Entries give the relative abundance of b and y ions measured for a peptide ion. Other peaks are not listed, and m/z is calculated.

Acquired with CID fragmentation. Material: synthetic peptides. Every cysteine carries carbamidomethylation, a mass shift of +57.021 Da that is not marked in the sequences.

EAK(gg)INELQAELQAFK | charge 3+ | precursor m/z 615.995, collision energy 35
(183.113) 1 "y3++"
(201.087) 4 "b2"
(294.181) 16 "y2"
(303.684) 1 "y5++"
(365.218) 24 "y3"
(368.205) 3 "y6++"
(400.201) 1 "b6++"
(403.724) 11 "y7++"
(443.225) 8 "b3"
(456.743) 14 "b7++"
(467.753) 20 "y8++"
(493.277) 32 "y4"
(520.772) 15 "b8++"
(524.295) 23 "y9++"
(556.309) 19 "b4"
(588.817) 7 "y10++"
(606.361) 34 "y5"
(645.838) 12 "y11++"
(670.352) 2 "b5"
(677.354) 8 "b11++"
(702.380) 8 "y12++"
(735.404) 50 "y6"
(741.383) 11 "b12++"
(776.902) 18 "b13++"
(799.394) 7 "b6"
(806.441) 100 "y7"
(823.449) 13 "y13++"
(850.436) 13 "b14++"
(858.968) 2 "y14++"
(912.479) 6 "b7"
(934.499) 68 "y8"
(1040.537) 2 "b8"
(1047.583) 3 "y9"

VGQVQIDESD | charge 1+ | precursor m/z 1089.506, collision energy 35
(384.224) 8 "b4"
(465.146) 1 "y4"
(512.283) 20 "b5"
(578.230) 4 "y5"
(625.367) 91 "b6"
(706.289) 48 "y6"
(740.394) 61 "b7"
(805.357) 19 "y7"
(869.436) 97 "b8"
(933.416) 11 "y8"
(956.468) 100 "b9"
(990.437) 5 "y9"

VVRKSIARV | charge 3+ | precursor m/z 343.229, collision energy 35
(173.116) 7 "y3++"
(199.144) 9 "b2"
(229.658) 3 "y4++"
(242.174) 20 "b4++"
(273.174) 3 "y5++"
(274.187) 3 "y2"
(285.690) 16 "b5++"
(337.221) 64 "y6++"
(355.245) 2 "b3"
(377.750) 1 "b7++"
(415.272) 25 "y7++"
(455.801) 10 "b8++"
(458.309) 19 "y4"
(464.806) 100 "y8++"
(483.340) 25 "b4"
(545.341) 8 "y5"
(570.372) 1 "b5"

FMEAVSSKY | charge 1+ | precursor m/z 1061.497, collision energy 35
(310.176) 12 "y2"
(397.208) 15 "y3"
(408.159) 22 "b3"
(479.196) 74 "b4"
(484.240) 100 "y4"
(578.264) 77 "b5"
(583.309) 37 "y5"
(654.346) 56 "y6"
(665.296) 36 "b6"
(752.328) 43 "b7"
(783.388) 32 "y7"
(880.423) 60 "b8"
(914.429) 4 "y8"

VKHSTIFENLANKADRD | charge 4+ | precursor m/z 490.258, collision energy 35
(185.108) 1 "b5+++"
(226.634) 2 "b4++"
(228.171) 2 "b2"
(277.158) 5 "b5++"
(290.146) 3 "y2"
(301.495) 6 "y8+++"
(302.656) 4 "y5++"
(333.700) 17 "b6++"
(339.509) 2 "y9+++"
(352.854) 1 "b9+++"
(359.678) 4 "y6++"
(365.230) 2 "b3"
(390.549) 2 "b10+++"
(395.196) 7 "y7++"
(405.173) 5 "y3"
(407.235) 7 "b7++"
(414.228) 4 "b11+++"
(431.546) 32 "y11+++"
(451.738) 6 "y8++"
(452.262) 7 "b4"
(469.241) 15 "y12+++"
(471.756) 28 "b8++"
(476.210) 26 "y4"
(502.923) 2 "y13+++"
(508.760) 26 "y9++"
(518.619) 2 "b14+++"
(528.777) 5 "b9++"
(531.934) 2 "y14+++"
(553.309) 6 "b5"
(556.962) 4 "b15+++"
(573.281) 27 "y10++"
(577.620) 22 "y15+++"
(585.319) 11 "b10++"
(604.305) 28 "y5"
(608.995) 2 "b16+++"
(620.318) 6 "y16+++"
(620.838) 25 "b11++"
(646.815) 100 "y11++"
(666.393) 7 "b6"
(677.859) 4 "b12++"
(703.357) 16 "y12++"
(718.348) 4 "y6"
(753.881) 1 "y13++"
(789.385) 3 "y7"
(797.397) 2 "y14++"
(813.462) 2 "b7"

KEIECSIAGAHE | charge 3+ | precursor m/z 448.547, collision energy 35
(242.611) 12 "y5++"
(299.153) 3 "y6++"
(330.655) 2 "b5++"
(356.156) 3 "y3"
(371.229) 2 "b3"
(374.171) 6 "b6++"
(413.178) 44 "y4"
(422.685) 18 "y8++"
(430.713) 37 "b7++"
(466.231) 53 "b8++"
(484.215) 100 "y5"
(487.206) 1 "y9++"
(494.742) 3 "b9++"
(500.271) 2 "b4"
(597.299) 5 "y6"
(598.790) 6 "b11++"
(608.269) 1 "y11++"
(660.302) 2 "b5"
(684.331) 2 "y7"
(747.334) 15 "b6"
(860.418) 9 "b7"

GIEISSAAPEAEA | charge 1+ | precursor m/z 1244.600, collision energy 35
(413.239) 1 "b4"
(516.230) 48 "y5"
(587.304) 28 "b6"
(658.341) 11 "b7"
(729.378) 40 "b8"
(745.336) 9 "y8"
(826.430) 2 "b9"
(832.368) 8 "y9"
(945.452) 10 "y10"
(955.473) 9 "b10"
(1026.510) 28 "b11"
(1074.495) 6 "y11"
(1155.553) 100 "b12"
(1187.579) 4 "y12"

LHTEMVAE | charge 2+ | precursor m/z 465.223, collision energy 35
(148.060) 29 "y1"
(219.098) 57 "y2"
(251.150) 7 "b2"
(318.166) 6 "y3"
(352.198) 1 "b3"
(356.178) 4 "b6++"
(391.697) 24 "b7++"
(408.681) 16 "y7++"
(449.206) 4 "y4"
(481.241) 2 "b4"
(612.281) 10 "b5"
(679.297) 1 "y6"
(711.349) 100 "b6"
(782.387) 89 "b7"

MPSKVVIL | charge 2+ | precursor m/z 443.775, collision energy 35
(132.102) 4 "y1"
(229.101) 7 "b2"
(245.186) 11 "y2"
(316.133) 2 "b3"
(329.729) 34 "y6++"
(344.254) 2 "y3"
(378.228) 100 "b7++"
(543.296) 4 "b5"
(571.418) 1 "y5"
(642.364) 16 "b6"
(658.450) 27 "y6"
(755.503) 88 "y7"

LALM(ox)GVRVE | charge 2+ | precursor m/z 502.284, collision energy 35
(185.128) 17 "b2"
(247.129) 8 "y2"
(298.213) 8 "b3"
(353.681) 12 "y6++"
(379.223) 21 "b7++"
(403.230) 54 "y3"
(410.223) 100 "y7++"
(428.757) 42 "b8++"
(445.248) 29 "b4"
(559.320) 54 "y5"
(601.338) 21 "b6"
(706.355) 46 "y6"
(757.439) 25 "b7"
(819.439) 25 "y7"
(856.507) 8 "b8"
(890.476) 8 "y8"

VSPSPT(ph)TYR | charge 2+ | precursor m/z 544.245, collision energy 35
(187.108) 1 "b2"
(338.182) 3 "y2"
(371.193) 1 "b4"
(402.668) 6 "y6++"
(451.194) 100 "y7++"
(494.710) 13 "y8++"
(717.297) 4 "y5"
(901.382) 5 "y7"